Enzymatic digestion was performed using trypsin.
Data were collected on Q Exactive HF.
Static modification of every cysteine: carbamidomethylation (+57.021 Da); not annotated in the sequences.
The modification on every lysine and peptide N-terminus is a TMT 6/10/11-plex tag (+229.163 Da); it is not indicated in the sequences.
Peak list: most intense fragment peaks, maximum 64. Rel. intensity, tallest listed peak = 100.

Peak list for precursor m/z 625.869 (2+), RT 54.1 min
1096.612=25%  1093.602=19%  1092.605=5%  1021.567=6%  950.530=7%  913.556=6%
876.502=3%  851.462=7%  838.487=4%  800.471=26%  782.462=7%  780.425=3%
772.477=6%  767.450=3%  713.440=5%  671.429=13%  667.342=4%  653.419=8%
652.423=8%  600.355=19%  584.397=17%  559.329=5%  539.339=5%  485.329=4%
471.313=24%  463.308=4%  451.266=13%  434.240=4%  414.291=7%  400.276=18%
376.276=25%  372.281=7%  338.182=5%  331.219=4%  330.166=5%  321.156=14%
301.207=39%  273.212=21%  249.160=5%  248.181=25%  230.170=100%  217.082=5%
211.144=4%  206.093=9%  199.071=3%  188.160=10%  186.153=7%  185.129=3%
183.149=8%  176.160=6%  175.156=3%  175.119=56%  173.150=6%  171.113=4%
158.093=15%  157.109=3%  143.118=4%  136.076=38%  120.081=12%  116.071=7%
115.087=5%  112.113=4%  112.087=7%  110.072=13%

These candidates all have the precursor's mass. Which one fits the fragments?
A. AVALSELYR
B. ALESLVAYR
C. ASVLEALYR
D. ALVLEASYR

Best fit: A
Matched b and y ions by option: 14 for A, 6 for B, 7 for C and 6 for D.

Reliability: almost certain
Fragment matches:
  112.09 imm. R-NH3
  136.08 imm. Y
  143.12 internal VA-CO
  157.11 y1-H2O
  158.09 y1-NH3
  171.11 internal VA
  175.12 y1
  185.13 internal AL
  199.07 internal SE-H2O
  217.08 internal SE
  230.17 whole tag
  273.21 a1
  301.21 b1
  321.16 y2-NH3
  330.17 internal LSE
  338.18 y2
  372.28 a2
  400.28 b2
  434.24 y3-NH3
  451.27 y3
  471.31 b3
  584.40 b4
  653.42 b5-H2O
  667.34 y5
  671.43 b5
  772.48 a6
  780.43 y6
  782.46 b6-H2O
  800.47 b6
  851.46 y7
  913.56 b7
  950.53 y8